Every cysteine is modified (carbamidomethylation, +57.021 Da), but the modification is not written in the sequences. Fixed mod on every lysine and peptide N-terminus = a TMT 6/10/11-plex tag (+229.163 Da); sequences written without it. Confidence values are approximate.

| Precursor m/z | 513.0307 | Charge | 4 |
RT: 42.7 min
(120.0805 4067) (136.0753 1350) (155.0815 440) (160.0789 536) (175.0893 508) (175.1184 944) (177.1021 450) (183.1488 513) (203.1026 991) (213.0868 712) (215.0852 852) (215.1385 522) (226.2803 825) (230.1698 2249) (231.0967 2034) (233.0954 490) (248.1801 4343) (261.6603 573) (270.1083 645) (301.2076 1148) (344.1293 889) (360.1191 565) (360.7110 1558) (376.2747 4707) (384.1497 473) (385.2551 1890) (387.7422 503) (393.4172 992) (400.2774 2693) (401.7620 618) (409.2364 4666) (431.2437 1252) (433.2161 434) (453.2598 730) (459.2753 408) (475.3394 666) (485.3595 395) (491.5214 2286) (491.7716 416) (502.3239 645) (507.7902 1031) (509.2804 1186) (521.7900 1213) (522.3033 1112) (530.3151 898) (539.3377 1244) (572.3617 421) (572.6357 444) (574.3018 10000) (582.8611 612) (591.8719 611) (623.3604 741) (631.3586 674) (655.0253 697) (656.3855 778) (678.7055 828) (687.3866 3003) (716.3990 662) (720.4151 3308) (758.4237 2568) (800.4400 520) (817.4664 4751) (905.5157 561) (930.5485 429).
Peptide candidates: {"AASDIAMTELPPTHPIR": "near certain, 99%"}
Explained intensity: 51% | Bond coverage: 12 of 16 | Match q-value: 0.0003 | Protein match: 14-3-3 protein epsilon (YWHAE, P62258) | Position in protein: 154-170
Peak annotations:
  175.1184 y1
  385.2551 y3
  261.6603 y4++
  623.3604 y5
  720.4151 y6
  360.7110 y6++
  817.4664 y7
  409.2364 y7++
  930.5485 y8
  301.2076 b1
  459.2753 b3
  574.3018 b4
  687.3866 b5
  758.4237 b6
  800.4400 y7-NH3
  521.7900 y9-NH3++
  203.1026 internal TE-CO
  213.0868 internal TE-H2O
  215.0852 internal MT-H2O
  231.0967 internal TE
  233.0954 internal MT
  433.2161 internal PPTH
  230.1698 tag ion

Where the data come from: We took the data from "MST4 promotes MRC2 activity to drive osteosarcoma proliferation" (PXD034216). The sample was obtained from Homo sapiens. Cell pellets lysed in SDT buffer, FASP trypsin digestion, TMT 6-plex labelling, high-pH reverse-phase fractionation, nanoLC C18 separation, Orbitrap data-dependent top10 HCD acquisition in positive mode. The sample: strain: SaOS-2; material: osteosarcoma cells; tmt mix: MST4 overexpression and empty vector control, three replicates each. The proteins were cleaved with trypsin. Instrument: Orbitrap Fusion, HCD.